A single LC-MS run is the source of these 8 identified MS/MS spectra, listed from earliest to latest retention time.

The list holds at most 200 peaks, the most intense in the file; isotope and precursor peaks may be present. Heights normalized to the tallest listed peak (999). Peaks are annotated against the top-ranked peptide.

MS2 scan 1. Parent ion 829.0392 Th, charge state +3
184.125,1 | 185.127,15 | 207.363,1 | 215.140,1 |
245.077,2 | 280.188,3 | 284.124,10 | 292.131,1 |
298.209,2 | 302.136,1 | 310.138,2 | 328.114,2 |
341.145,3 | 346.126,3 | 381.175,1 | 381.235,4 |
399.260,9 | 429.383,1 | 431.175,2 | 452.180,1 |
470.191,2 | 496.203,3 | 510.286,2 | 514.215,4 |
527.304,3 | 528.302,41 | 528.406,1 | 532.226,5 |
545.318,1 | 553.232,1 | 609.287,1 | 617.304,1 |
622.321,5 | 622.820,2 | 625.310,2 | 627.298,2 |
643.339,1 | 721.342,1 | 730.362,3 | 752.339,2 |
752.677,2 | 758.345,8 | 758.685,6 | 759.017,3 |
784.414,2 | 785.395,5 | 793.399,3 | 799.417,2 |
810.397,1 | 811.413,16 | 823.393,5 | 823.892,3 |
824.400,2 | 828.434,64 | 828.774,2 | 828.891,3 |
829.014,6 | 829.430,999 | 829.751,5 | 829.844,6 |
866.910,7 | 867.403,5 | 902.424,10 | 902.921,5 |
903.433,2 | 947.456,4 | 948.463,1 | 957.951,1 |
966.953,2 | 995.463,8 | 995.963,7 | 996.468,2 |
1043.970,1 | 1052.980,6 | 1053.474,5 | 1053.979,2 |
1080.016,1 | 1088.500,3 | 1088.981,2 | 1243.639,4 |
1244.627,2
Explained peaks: 545.318 is y4+, 947.456 is y8+, 1243.639 is y11+ +PAK, 622.321 is y11++, 730.362 is y13++ +SE, 823.393 is y15++ +GE, 866.910 is y16++ +S, 902.424 is y17++ +A, 966.953 is y18++ +E, 995.463 is y19++ +G, 1052.980 is y20++ +D, 1088.500 is y21++ +A, 758.345 is y22+++ +P, 310.138 is b3+ +(pyro)-QTP, 381.175 is b4+ +A, 496.203 is b5+ +D, 553.232 is b6+ +G, 527.304 is y4-H2O+, 785.395 is y6-H2O+, 721.342 is y13-H2O++, 957.951 is y18-H2O++, 1043.970 is y20-H2O++, 292.131 is b3-H2O+, 284.124 is PAD internal, 328.114 is ESE-H2O internal, 341.145 is PADG internal, 346.126 is ESE internal, 470.191 is PADGE internal, 622.820 is y11++ isotope, 758.685 is y22+++ isotope, 759.017 is y22+++ 2nd isotope, 823.892 is y15++ isotope, 824.400 is y15++ 2nd isotope, 902.921 is y17++ isotope, 948.463 is y8+ isotope, 995.963 is y19++ isotope, 996.468 is y19++ 2nd isotope, 1053.474 is y20++ isotope, 1053.979 is y20++ 2nd isotope
Ranking:
#1 (pyro)-QTPADGEASGESEPAKGSEEAK(gg)GR	0.90
Mods: cyclisation to pyroglutamate on the N-terminus and a diglycine remnant of ubiquitin on K22
Precursor error: -1.7 ppm
Backbone bonds with an ion: 12 of 23
Source protein: Solute carrier family 12 member 2 (SLC12A2, P55011)
Neutral mass: 2484.096 Da
Residues the ladder does not order: Q1-T2, G10-E11, S12-E13, P14-K16, G17-E20, A21-R24

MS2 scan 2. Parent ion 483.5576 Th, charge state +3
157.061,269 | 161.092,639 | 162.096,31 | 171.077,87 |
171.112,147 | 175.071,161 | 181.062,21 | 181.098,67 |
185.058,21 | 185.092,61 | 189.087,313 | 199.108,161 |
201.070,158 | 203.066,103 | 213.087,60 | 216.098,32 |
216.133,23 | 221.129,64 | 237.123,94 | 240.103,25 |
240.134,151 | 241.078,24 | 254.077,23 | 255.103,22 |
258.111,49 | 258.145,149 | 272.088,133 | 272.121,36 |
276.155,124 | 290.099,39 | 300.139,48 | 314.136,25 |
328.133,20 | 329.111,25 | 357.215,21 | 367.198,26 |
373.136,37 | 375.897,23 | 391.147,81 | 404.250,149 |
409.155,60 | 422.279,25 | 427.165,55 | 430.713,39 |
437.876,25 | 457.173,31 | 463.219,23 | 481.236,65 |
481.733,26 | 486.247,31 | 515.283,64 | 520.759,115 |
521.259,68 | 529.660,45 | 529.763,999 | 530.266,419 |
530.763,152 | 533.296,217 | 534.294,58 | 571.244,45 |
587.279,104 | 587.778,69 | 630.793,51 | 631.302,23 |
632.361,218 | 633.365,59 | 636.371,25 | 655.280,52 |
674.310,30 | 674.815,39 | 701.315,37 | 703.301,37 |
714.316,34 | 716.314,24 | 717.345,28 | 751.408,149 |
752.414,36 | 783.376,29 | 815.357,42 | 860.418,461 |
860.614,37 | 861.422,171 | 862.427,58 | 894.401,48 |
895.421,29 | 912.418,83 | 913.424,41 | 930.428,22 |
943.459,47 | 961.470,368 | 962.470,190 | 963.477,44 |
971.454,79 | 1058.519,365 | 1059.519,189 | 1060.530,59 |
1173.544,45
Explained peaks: 276.155 is y2+ +EK, 404.250 is y3+ +K, 533.296 is y4+ +E, 632.361 is y5+ +V, 860.418 is y6+ +C[+125.0477], 430.713 is y6++, 961.470 is y7+ +T, 481.236 is y7++, 1058.519 is y8+ +P, 529.763 is y8++, 1173.544 is y9+ +D, 587.279 is y9++, 630.793 is y10++ +S, 674.310 is y11++ +S, 189.087 is b2+ +TS, 391.147 is b4+ +SD, 258.145 is y2-H2O+, 515.283 is y4-H2O+, 943.459 is y7-H2O+, 520.759 is y8-H2O++, 171.077 is b2-H2O+, 258.111 is b3-H2O+, 373.136 is b4-H2O+, 161.092 is a2+, 157.061 is SS-H2O internal, 171.112 is PT-CO internal, 175.071 is SS internal, 181.098 is PT-H2O internal, 185.058 is SD-H2O internal, 185.092 is DP-CO internal, 199.108 is PT internal, 203.066 is SD internal, 213.087 is DP internal, 272.088 is SSD-H2O internal, 290.099 is SSD internal, 300.139 is C[+125.0477]V-CO internal, 314.136 is DPT internal, 328.133 is C[+125.0477]V internal, 357.215 is VEK internal, 409.155 is PTC[+125.0477]-H2O internal, 427.165 is PTC[+125.0477] internal, 457.173 is C[+125.0477]VE internal, 655.280 is PTC[+125.0477]VE internal, 783.376 is PTC[+125.0477]VEK internal, 162.096 is a2+ isotope, 481.733 is y7++ isotope, 521.259 is y8-H2O++ isotope, 530.266 is y8++ isotope, 530.763 is y8++ 2nd isotope, 534.294 is y4+ isotope, 587.778 is y9++ isotope, 633.365 is y5+ isotope, 674.815 is y11++ isotope, 861.422 is y6+ isotope, 862.427 is y6+ 2nd isotope, 962.470 is y7+ isotope, 963.477 is y7+ 2nd isotope, 1059.519 is y8+ isotope, 1060.530 is y8+ 2nd isotope
Ranking:
#1 TSSDPTC[+125.0477]VEKEK	0.90
Source protein: Exportin-1 (XPO1, O14980)
Neutral mass: 1447.651 Da

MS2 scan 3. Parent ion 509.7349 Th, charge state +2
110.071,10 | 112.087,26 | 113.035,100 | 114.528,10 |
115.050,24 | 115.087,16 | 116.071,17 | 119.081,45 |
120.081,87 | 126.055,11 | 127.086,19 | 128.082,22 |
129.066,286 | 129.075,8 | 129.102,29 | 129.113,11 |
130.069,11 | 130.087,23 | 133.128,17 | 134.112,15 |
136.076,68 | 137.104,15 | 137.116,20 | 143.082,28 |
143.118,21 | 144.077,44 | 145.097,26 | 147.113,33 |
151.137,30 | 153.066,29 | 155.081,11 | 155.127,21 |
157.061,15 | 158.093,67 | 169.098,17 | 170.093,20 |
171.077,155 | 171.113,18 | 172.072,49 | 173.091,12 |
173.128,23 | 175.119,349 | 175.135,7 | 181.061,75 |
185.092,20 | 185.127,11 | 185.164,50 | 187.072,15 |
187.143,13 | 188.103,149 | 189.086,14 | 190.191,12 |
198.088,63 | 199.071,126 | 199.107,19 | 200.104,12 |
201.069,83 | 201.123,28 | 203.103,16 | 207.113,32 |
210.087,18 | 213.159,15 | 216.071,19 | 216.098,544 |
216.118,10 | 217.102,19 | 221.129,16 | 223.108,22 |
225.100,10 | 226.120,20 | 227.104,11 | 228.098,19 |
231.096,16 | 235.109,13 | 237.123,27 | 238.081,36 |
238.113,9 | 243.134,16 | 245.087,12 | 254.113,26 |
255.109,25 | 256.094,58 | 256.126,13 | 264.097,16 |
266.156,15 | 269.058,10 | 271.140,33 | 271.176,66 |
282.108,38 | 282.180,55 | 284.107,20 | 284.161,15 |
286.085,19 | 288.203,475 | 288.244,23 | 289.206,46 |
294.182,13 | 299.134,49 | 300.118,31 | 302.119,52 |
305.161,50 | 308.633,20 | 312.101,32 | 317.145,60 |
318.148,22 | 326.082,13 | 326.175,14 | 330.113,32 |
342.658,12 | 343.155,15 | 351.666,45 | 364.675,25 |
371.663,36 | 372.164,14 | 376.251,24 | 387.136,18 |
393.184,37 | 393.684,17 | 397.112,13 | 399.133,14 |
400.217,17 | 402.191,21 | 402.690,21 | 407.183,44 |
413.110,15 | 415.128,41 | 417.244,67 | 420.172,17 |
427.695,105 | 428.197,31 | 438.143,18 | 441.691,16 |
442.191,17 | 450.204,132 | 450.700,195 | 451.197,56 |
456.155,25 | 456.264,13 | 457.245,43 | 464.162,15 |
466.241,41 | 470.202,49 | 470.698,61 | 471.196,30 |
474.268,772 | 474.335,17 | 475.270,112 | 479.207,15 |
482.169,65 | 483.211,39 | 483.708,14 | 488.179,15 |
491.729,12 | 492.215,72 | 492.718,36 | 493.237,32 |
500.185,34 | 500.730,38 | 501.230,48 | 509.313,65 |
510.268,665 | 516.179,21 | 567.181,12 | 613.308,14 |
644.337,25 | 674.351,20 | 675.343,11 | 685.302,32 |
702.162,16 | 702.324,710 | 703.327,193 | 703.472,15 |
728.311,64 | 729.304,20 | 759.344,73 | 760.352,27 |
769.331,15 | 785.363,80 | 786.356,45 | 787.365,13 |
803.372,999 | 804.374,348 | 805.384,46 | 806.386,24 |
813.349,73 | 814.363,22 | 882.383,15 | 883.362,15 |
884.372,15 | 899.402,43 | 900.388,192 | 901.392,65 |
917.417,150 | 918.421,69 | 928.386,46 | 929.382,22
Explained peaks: 175.119 is y1+ +R, 288.203 is y2+ +L, 417.244 is y3+ +E, 474.268 is y4+ +G, 702.324 is y5+ +C[+125.0477], 351.666 is y5++, 803.372 is y6+ +T, 402.191 is y6++, 917.417 is y7+ +N, 216.098 is b2+ +TN, 317.145 is b3+ +T, 158.093 is y1-NH3+, 271.176 is y2-NH3+, 400.217 is y3-NH3+, 457.245 is y4-NH3+, 685.302 is y5-NH3+, 342.658 is y5-H2O++, 343.155 is y5-NH3++, 785.363 is y6-H2O+, 393.184 is y6-H2O++, 899.402 is y7-H2O+, 900.388 is y7-NH3+, 450.204 is y7-H2O++, 450.700 is y7-NH3++, 198.088 is b2-H2O+, 199.071 is b2-NH3+, 299.134 is b3-H2O+, 300.118 is b3-NH3+, 188.103 is a2+, 500.730 is prec-H2O++, 187.072 is GE internal, 243.134 is EL internal, 286.085 is C[+125.0477]G internal, 302.119 is TC[+125.0477]-CO internal, 312.101 is TC[+125.0477]-H2O internal, 330.113 is TC[+125.0477] internal, 387.136 is TC[+125.0477]G internal, 415.128 is C[+125.0477]GE internal, 516.179 is TC[+125.0477]GE internal, 112.087 is imm. R-NH3, 129.113 is imm. R, 217.102 is b2+ isotope, 289.206 is y2+ isotope, 318.148 is b3+ isotope, 393.684 is y6-H2O++ isotope, 402.690 is y6++ isotope, 451.197 is y7-NH3++ isotope, 475.270 is y4+ isotope, 501.230 is prec-H2O++ isotope, 703.327 is y5+ isotope, 804.374 is y6+ isotope, 805.384 is y6+ 2nd isotope, 806.386 is y6+ 3rd isotope, 901.392 is y7-NH3+ isotope, 918.421 is y7+ isotope
Ranking:
#1 TNTC[+125.0477]GELR	0.90
Source protein: Aspartate--tRNA ligase, mitochondrial (DARS2, Q6PI48)
Neutral mass: 1017.455 Da

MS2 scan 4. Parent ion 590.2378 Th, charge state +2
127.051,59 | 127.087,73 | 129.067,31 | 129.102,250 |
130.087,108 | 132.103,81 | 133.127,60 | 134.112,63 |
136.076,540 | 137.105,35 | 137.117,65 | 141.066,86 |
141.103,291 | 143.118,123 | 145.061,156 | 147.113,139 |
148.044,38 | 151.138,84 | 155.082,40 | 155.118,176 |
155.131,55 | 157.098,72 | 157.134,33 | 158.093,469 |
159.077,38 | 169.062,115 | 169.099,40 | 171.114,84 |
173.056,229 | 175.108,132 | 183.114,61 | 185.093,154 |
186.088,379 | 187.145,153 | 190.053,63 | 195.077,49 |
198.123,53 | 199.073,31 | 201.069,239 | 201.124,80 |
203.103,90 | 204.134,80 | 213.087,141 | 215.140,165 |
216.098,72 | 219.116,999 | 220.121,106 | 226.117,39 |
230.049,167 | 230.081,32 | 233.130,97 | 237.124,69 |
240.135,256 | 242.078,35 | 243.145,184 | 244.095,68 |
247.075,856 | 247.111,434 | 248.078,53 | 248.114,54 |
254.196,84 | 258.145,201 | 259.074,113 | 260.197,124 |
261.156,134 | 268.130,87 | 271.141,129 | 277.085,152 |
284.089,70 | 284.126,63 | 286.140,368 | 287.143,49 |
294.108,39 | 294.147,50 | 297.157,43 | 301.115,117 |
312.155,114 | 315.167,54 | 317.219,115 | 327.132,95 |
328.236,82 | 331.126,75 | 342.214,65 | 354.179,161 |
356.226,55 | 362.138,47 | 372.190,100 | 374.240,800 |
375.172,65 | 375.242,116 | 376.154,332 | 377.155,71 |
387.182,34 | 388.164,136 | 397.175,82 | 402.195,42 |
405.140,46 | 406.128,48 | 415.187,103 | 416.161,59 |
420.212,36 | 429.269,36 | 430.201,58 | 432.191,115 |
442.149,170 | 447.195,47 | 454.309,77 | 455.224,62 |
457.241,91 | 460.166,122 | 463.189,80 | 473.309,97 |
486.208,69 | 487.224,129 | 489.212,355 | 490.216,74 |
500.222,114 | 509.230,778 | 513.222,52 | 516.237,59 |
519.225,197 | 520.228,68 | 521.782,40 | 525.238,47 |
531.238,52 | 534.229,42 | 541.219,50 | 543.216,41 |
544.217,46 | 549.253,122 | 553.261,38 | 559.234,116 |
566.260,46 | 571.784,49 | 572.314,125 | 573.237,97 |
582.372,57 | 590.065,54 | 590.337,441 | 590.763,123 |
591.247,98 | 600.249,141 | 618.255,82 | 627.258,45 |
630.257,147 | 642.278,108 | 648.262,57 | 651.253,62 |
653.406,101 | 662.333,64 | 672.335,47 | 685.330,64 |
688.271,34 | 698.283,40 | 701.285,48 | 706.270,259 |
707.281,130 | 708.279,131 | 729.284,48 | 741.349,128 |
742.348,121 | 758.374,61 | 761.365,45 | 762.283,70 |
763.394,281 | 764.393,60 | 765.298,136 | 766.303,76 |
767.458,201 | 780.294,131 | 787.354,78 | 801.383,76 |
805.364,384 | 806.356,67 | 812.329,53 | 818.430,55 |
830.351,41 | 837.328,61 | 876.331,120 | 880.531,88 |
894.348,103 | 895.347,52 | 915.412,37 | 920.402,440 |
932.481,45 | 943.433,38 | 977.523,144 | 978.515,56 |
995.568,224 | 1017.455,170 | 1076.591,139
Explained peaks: 247.075 is y1+ +C[+125.0477], 489.212 is y2+ +K[+114.0429], 618.255 is y3+ +E, 765.298 is y4+ +M[+15.9949], 894.348 is y5+ +E, 173.056 is b2+ +DG, 286.140 is b3+ +L, 415.187 is b4+ +E, 600.249 is y3-H2O+, 876.331 is y5-H2O+, 268.130 is b3-H2O+, 397.175 is b4-H2O+, 544.217 is b5-H2O+, 145.061 is a2+, 258.145 is a3+, 248.078 is y1+ isotope, 287.143 is b3+ isotope, 490.216 is y2+ isotope, 766.303 is y4+ isotope, 895.347 is y5+ isotope
Ranking:
#1 DGLEM[+15.9949]EK[+114.0429]C[+125.0477]	0.90
Source protein: Translationally-controlled tumor protein (TPT1, P13693)
Neutral mass: 1178.461 Da

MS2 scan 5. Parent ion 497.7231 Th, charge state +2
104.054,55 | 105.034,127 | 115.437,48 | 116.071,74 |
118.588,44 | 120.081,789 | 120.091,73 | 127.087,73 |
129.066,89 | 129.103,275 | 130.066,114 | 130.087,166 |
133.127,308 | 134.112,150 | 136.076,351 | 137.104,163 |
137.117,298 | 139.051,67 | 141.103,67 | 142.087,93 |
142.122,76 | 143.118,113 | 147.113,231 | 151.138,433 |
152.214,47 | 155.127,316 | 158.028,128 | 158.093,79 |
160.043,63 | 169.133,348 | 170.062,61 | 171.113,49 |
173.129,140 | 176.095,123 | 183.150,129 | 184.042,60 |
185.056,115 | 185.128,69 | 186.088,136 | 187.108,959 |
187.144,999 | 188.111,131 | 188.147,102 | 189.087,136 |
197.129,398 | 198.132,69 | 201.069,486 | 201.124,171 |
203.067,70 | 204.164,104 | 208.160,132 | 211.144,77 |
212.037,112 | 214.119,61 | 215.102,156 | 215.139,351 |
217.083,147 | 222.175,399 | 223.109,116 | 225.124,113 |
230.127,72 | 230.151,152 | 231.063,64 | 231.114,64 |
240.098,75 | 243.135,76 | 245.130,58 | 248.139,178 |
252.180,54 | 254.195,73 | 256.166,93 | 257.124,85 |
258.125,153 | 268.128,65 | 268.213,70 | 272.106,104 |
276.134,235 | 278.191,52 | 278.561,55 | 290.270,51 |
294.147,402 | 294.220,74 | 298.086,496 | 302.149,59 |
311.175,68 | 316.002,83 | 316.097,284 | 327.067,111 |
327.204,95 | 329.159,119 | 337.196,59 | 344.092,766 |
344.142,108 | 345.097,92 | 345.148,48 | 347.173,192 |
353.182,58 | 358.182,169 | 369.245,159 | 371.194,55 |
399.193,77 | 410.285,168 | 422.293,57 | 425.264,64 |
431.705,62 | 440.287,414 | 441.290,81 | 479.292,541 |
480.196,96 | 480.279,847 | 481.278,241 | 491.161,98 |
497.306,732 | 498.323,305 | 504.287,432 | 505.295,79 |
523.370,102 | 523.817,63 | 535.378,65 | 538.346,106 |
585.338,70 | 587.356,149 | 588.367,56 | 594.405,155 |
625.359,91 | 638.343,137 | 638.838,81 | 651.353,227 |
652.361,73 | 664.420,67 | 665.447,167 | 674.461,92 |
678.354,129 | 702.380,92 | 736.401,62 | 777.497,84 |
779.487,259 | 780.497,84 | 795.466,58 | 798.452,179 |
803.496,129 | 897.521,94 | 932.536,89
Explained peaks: 147.113 is y1+ +K, 294.147 is y2+ +M[+15.9949], 504.287 is y4+ +PI, 651.353 is y5+ +F, 344.092 is b2+ +C[+125.0477]D, 491.161 is b3+ +F, 129.103 is y1-H2O+, 130.087 is y1-NH3+, 230.151 is y2-CH4SO+, 440.287 is y4-CH4SO+, 587.356 is y5-CH4SO+, 702.380 is y6-CH4SO+, 201.069 is a1+, 316.097 is a2+, 104.054 is imm. M, 120.081 is imm. F, 345.097 is b2+ isotope, 441.290 is y4-CH4SO+ isotope, 505.295 is y4+ isotope, 652.361 is y5+ isotope
Ranking:
#1 C[+125.0477]DFPIM[+15.9949]K	0.90
Source protein: Lactoylglutathione lyase (GLO1, Q04760)
Neutral mass: 993.432 Da

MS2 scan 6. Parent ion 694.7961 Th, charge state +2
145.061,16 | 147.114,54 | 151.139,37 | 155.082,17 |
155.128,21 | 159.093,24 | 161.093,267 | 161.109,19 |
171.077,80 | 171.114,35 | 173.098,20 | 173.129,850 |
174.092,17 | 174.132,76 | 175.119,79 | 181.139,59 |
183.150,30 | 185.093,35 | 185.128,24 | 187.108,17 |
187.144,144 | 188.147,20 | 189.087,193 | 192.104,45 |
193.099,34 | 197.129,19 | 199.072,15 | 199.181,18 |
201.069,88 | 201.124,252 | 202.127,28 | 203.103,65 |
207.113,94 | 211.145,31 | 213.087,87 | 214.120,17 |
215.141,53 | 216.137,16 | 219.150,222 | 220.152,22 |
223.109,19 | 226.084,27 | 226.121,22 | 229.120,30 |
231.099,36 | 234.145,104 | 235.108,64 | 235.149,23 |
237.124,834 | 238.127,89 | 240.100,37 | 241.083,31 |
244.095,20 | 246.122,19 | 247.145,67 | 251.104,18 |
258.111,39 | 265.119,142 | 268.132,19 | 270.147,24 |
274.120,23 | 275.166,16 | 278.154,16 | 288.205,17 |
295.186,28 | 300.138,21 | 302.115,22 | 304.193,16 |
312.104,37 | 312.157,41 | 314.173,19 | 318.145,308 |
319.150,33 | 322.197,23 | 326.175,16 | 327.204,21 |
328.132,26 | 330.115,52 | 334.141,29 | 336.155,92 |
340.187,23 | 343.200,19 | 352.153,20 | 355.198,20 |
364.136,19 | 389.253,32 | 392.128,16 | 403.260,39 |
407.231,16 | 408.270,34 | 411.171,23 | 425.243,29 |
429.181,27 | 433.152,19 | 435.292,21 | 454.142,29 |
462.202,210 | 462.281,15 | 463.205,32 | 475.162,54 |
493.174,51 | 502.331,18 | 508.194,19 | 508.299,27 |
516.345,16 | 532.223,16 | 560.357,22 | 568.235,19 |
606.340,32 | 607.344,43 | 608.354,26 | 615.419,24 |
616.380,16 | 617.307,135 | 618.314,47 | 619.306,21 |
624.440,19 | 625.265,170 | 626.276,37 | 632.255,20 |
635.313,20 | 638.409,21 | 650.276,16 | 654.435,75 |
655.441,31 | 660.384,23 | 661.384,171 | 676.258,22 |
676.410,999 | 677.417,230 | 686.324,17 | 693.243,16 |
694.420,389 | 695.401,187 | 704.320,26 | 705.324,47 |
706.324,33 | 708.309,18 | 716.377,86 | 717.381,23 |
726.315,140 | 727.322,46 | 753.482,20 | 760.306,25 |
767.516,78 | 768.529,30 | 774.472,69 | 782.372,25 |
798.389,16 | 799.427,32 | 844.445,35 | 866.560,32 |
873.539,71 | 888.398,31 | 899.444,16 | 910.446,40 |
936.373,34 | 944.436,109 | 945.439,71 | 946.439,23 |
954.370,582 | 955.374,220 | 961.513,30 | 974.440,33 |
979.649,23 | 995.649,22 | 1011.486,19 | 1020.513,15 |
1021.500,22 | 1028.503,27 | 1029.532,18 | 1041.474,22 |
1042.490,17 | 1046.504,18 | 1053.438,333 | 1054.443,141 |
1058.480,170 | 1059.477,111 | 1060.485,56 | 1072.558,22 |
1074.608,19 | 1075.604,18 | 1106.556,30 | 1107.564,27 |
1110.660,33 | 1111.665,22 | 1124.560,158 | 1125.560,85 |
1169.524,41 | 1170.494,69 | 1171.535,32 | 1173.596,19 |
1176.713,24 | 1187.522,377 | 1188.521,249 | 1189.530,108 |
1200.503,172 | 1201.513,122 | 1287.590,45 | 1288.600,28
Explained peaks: 147.114 is y1+ +K, 234.145 is y2+ +S, 462.202 is y3+ +C[+125.0477], 625.265 is y4+ +Y, 726.315 is y5+ +T, 954.370 is y6+ +C[+125.0477], 1053.438 is y7+ +V, 1200.503 is y8+ +F, 189.087 is b2+ +TS, 336.155 is b3+ +F, 216.137 is y2-H2O+, 708.309 is y5-H2O+, 171.077 is b2-H2O+, 318.145 is b3-H2O+, 161.093 is a2+, 411.171 is VC[+125.0477]T-H2O internal, 429.181 is VC[+125.0477]T internal, 475.162 is C[+125.0477]TY-H2O internal, 493.174 is C[+125.0477]TY internal, 235.149 is y2+ isotope, 319.150 is b3-H2O+ isotope, 463.205 is y3+ isotope, 727.322 is y5+ isotope, 955.374 is y6+ isotope, 1054.443 is y7+ isotope, 1201.513 is y8+ isotope
Ranking:
#1 TSFVC[+125.0477]TYC[+125.0477]SK	0.90
Source protein: Vascular endothelial zinc finger 1 (VEZF1, Q14119)
Neutral mass: 1387.578 Da

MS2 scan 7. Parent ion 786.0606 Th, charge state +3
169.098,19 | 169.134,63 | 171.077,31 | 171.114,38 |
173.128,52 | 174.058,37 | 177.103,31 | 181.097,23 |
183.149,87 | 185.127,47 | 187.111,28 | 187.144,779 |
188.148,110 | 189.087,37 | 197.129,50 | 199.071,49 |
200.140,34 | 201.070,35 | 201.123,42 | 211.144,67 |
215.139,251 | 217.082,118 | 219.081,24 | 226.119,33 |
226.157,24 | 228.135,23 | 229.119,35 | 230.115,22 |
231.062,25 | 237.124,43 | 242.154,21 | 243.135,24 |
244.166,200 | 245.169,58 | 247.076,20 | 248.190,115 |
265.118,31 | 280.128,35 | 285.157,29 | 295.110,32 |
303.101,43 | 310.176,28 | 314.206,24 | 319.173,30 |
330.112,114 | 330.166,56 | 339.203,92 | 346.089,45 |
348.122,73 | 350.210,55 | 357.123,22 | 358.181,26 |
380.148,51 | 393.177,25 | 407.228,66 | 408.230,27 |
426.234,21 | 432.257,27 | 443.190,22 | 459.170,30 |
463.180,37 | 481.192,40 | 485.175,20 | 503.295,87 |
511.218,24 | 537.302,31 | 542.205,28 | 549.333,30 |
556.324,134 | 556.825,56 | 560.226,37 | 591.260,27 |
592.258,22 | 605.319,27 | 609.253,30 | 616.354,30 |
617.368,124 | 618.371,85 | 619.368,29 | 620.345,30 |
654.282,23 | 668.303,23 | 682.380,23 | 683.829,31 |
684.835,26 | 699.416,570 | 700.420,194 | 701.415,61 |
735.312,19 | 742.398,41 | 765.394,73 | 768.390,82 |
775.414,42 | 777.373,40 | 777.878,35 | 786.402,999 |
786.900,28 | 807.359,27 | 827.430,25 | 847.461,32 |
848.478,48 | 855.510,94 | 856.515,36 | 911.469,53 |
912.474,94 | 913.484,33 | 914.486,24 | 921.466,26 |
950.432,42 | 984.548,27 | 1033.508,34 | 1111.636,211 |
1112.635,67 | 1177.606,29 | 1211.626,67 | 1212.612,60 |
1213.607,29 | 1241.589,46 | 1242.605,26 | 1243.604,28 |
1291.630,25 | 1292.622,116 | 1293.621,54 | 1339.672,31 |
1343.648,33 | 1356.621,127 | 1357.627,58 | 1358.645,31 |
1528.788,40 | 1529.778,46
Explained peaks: 319.173 is y3+ +SGR, 432.257 is y4+ +L, 503.295 is y5+ +A, 699.416 is y7+ +PV, 350.210 is y7++, 855.510 is y9+ +GV, 1211.626 is y11+ +C[+125.0477]Q, 1339.672 is y12+ +Q, 775.414 is y14++ +PI, 217.082 is b2+ +SE, 380.148 is b3+ +Y, 481.192 is b4+ +T, 609.253 is b5+ +Q, 807.359 is b7+ +PT, 682.380 is y7-NH3+, 199.071 is b2-H2O+, 463.180 is b4-H2O+, 189.087 is a2+, 285.157 is QGV internal, 339.203 is PIQ internal, 393.177 is YTQ internal, 537.302 is PTPIQ internal, 542.205 is QC[+125.0477]QG internal, 700.420 is y7+ isotope, 856.515 is y9+ isotope
Ranking:
#1 SEYTQPTPIQC[+125.0477]QGVPVALSGR	0.90
Source protein: ATP-dependent RNA helicase DDX42 (DDX42, Q86XP3)
Neutral mass: 2355.160 Da

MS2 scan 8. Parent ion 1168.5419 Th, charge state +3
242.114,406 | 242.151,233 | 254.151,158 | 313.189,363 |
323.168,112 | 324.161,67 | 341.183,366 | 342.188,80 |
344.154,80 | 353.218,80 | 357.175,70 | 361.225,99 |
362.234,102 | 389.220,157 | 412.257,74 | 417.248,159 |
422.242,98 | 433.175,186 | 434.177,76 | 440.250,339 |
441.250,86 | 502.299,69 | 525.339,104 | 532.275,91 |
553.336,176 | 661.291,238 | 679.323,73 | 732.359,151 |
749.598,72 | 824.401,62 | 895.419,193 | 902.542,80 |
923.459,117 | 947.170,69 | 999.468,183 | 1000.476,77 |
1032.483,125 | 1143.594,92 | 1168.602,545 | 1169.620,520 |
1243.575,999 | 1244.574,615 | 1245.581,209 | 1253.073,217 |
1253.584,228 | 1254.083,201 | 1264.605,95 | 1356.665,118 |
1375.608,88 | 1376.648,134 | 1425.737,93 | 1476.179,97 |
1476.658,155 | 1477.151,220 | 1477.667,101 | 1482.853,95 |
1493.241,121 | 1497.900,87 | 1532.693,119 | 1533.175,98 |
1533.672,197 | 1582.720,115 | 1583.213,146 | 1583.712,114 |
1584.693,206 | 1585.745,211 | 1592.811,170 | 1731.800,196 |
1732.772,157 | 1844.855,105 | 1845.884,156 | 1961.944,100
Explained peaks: 417.248 is y3+ +LER, 532.275 is y4+ +D, 732.359 is y6+ +AE, 895.419 is y7+ +Y, 1032.483 is y8+ +H, 1243.575 is y10+ +PN, 1356.665 is y11+ +I, 1584.693 is y12+ +C[+125.0477], 1731.800 is y13+ +F, 1844.855 is y14+ +L, 1253.073 is y20++, 1532.693 is y25++, 242.114 is b3+ +SPG, 341.183 is b4+ +V, 440.250 is b5+ +V, 553.336 is b6+ +I, 999.468 is b10+, 323.168 is b4-H2O+, 422.242 is b5-H2O+, 313.189 is a4+, 412.257 is a5+, 525.339 is a6+, 254.151 is PGV internal, 353.218 is PGVV internal, 433.175 is PGYD internal, 342.188 is b4+ isotope, 434.177 is PGYD internal isotope, 441.250 is b5+ isotope, 1000.476 is b10+ isotope, 1244.574 is y10+ isotope, 1245.581 is y10+ 2nd isotope, 1253.584 is y20++ isotope, 1254.083 is y20++ 2nd isotope
Ranking:
#1 SPGVVISDDEPGYDLDLFC[+125.0477]IPNHYAEDLER	0.90
Source protein: Hypoxanthine-guanine phosphoribosyltransferase (HPRT1, P00492)
Neutral mass: 3502.604 Da

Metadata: The sample was prepared from Homo sapiens. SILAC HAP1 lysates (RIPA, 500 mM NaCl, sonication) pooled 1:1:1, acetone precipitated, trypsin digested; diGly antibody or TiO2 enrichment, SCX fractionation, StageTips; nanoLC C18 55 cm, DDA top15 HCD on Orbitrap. Sample details: strain: HAP1; material: cells; dose: 5 µM; time: 4 hours; extract: diGly (ubiquitin remnant) peptide enrichment. Cleaved with trypsin. Fragmentation was carried out by HCD, with Q Exactive Plus as the instrument.